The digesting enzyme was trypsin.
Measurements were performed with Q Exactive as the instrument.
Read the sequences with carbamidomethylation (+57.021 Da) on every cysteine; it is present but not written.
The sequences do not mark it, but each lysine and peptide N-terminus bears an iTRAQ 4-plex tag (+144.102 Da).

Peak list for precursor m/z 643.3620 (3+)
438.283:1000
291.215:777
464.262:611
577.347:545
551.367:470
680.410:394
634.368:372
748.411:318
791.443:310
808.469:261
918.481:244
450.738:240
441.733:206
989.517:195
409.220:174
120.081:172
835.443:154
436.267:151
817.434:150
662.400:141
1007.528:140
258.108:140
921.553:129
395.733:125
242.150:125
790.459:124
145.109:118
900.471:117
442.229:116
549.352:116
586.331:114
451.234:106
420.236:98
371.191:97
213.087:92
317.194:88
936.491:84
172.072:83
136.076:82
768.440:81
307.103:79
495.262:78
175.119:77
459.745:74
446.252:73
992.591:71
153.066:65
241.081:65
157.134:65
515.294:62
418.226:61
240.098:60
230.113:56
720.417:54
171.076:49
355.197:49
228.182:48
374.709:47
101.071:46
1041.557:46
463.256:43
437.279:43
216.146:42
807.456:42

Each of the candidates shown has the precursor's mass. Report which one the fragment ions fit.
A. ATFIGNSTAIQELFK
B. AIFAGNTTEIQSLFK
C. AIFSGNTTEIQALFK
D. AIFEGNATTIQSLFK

Choose A, ATFIGNSTAIQELFK. How many b and y ions match? 16 for A, 4 for B, 7 for C and 4 for D.

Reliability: very high
Annotated peaks:
* 438.28 = y2
* 291.22 = y1
* 464.26 = b3
* 577.35 = b4
* 551.37 = y3
* 680.41 = y4
* 634.37 = b5
* 748.41 = b6
* 791.44 = y5-NH3
* 808.47 = y5
* 918.48 = b8-H2O
* 989.52 = b9-H2O
* 120.08 = immonium F
* 835.44 = b7
* 436.27 = a3
* 817.43 = b7-H2O
* 662.40 = y4-H2O
* 1007.53 = b9
* 258.11 = int. QE
* 921.55 = y6
* 395.73 = y5-H2O 2+
* 242.15 = int. IQ
* 790.46 = y5-H2O
* 145.11 = intact tag
* 442.23 = int. AIQE
* 549.35 = a4
* 371.19 = int. IQE
* 317.19 = b2
* 936.49 = b8
* 172.07 = int. GN
* 446.25 = b3-H2O
* 992.59 = y7
* 240.10 = int. QE-H2O
* 230.11 = int. QE-CO
* 720.42 = a6
* 101.07 = immonium Q
* 216.15 = b1